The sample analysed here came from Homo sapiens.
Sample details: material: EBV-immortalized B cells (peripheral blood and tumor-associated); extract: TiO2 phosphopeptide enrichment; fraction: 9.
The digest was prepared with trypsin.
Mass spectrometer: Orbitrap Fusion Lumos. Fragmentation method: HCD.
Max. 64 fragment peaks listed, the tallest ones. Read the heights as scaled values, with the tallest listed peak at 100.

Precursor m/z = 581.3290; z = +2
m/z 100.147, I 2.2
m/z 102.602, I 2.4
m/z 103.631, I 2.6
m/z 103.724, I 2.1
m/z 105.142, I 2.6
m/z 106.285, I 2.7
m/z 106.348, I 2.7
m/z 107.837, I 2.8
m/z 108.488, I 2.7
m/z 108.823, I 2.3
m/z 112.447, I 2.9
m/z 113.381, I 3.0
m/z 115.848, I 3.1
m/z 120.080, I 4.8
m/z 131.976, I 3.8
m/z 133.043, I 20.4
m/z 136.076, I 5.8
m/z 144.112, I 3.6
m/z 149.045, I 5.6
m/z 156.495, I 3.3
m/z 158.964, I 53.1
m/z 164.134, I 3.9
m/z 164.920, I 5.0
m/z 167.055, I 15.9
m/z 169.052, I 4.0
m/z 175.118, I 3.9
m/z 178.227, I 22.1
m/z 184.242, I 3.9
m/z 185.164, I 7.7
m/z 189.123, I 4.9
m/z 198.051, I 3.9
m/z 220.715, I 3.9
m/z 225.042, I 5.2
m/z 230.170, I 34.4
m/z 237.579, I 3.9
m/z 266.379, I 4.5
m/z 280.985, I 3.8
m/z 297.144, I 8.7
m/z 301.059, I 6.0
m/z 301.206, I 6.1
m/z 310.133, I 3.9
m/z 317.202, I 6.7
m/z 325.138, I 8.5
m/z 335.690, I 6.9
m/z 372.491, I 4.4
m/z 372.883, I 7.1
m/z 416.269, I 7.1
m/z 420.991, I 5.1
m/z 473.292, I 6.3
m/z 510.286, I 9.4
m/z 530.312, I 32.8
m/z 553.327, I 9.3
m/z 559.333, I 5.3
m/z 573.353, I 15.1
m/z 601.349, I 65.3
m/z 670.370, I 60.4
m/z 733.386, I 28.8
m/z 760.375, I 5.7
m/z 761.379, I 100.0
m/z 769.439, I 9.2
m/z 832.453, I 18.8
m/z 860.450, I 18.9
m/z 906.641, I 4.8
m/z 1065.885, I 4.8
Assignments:
133.04 → imm C(cam)
189.12 → y(2)
230.17 → intact tag
317.20 → b(1)
416.27 → b(2)
473.29 → b(3)
530.31 → b(4)
573.35 → a(5)
601.35 → b(5)
733.39 → a(6)
761.38 → b(6)
832.45 → a(7)
860.45 → b(7)
Best candidate: [TMT6plex]-SVGGAC[Carbamidomethyl]VLVA - 99%
PTMs: a TMT 6/10/11-plex tag on the N-terminus and carbamidomethylation on C6
Calculated monoisotopic mass: 1160.6426 Da
Matched intensity: 49%
Backbone bonds with an ion: 8 of 9
Protein match: Large ribosomal subunit protein uL15 (RPL27A, P46776)
Protein positions: 139-148
Observed mass: 1160.643 Da
Order not fixed by the main ion series: V9-A10